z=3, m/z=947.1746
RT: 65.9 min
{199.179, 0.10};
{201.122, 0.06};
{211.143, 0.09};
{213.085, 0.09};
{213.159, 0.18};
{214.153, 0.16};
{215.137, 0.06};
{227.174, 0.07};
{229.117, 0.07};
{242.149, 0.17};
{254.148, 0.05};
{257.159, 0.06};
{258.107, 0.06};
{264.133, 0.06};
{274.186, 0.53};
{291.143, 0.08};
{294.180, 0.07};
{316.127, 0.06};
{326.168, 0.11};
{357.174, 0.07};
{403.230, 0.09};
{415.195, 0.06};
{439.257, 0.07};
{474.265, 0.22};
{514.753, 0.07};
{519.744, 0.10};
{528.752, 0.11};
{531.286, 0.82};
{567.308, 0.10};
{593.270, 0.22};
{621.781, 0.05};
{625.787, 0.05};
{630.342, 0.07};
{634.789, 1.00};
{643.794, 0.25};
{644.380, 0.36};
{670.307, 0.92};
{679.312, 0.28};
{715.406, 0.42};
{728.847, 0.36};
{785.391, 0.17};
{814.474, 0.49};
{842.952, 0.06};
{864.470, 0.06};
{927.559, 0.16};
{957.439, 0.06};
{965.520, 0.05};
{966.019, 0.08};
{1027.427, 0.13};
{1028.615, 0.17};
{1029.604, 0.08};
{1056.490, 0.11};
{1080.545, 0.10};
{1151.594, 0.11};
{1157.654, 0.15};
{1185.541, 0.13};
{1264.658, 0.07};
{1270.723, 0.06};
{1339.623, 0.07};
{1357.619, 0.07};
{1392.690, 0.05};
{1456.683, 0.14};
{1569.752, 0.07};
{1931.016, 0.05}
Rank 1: IAGC(+57.02)LH(+57.02)M(+15.99)TVETAVLIETLVALGAEVR
P(correct): 0.30
Runners-up: (+57.02)-IAGC(+57.02)LHM(+15.99)TVETAVLIETLVALGAEVR, probability 0.25
The peaks do not settle the modification site.
Measured neutral mass: 2838.502 Da
Interpreted peaks (best match): 199.18 [int LI-CO], 201.12 [int TV], 213.16 [int VL], 214.15 [a(3)], 215.14 [int TL], 227.17 [int LI], 229.12 [int VE], 242.15 [b(3)], 257.16 [y(2)-NH3], 258.11 [int GAE], 274.19 [y(2)], 357.17 [int GAEV], 403.23 [y(3)], 474.27 [y(4)], 519.74 [b(9)-H2O(2+)], 528.75 [b(9)(2+)], 531.29 [y(5)], 593.27 [b(10)(2+)], 634.79 [b(11)-H2O(2+)], 643.79 [b(11)(2+)], 670.31 [b(12)-H2O(2+)], 679.31 [b(12)(2+)], 715.41 [y(7)], 728.85 [b(13)(2+)], 785.39 [b(14)(2+)], 814.47 [y(8)], 927.56 [y(9)], 1028.62 [y(10)], 1056.49 [b(9)], 1157.65 [y(11)], 1185.54 [b(10)], 1270.72 [y(12)], 1357.62 [b(12)], 1392.69 [b(13)-CH4SO], 1456.68 [b(13)]

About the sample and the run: Protease used: trypsin. Fragmented by HCD.